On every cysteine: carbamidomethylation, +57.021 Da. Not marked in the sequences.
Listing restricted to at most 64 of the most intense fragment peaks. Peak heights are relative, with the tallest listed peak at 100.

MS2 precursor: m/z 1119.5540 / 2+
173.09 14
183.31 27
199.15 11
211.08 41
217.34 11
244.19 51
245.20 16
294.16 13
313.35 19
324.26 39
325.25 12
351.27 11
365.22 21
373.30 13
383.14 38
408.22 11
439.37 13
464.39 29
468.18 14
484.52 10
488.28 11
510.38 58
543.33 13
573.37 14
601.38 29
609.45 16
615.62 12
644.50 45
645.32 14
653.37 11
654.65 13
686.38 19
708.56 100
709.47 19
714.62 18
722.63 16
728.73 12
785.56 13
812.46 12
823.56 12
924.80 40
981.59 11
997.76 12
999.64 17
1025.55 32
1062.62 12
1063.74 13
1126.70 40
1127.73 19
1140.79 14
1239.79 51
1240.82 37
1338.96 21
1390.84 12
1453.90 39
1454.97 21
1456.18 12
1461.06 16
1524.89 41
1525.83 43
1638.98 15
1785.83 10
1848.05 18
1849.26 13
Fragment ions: y2 (294.16); y3 (365.22); y4 (464.39); y6 (708.56); y7 (823.56); y9 (1025.55); y10 (1126.70); y11 (1239.79); y12 (1338.96); y13 (1453.90); y14 (1524.89); y17 (1848.05); y17 2+ (924.80); b2 (173.09); b3 (244.19); b5 (488.28); b6 (601.38); b7 (714.62); b8 (785.56); b10 (999.64); b4-H2O (373.30); b10-H2O (981.59); a6 (573.37); y6 M+1 (709.47); y10 M+1 (1127.73); y11 M+1 (1240.82); y13 M+1 (1454.97); y14 M+1 (1525.83)
First choice: DGAFPLLADVITSDDPM[Oxidation]VAFK
Certainty: confident
Chemical formula: C101H156N22O33S; Matched intensity: 55%; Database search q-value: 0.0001; Source protein: Malate dehydrogenase (mdh, Q9RXI8); Protein positions: 61-81; Measured neutral mass: 2237.093 Da; Order not shown by the fragments: D1-G2, S13-D14, P16-M17, F20-K21

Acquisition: Digestion was done with trypsin. The technique used to fragment the peptides was HCD. The fragment scans are low resolution (about ±0.5 m/z).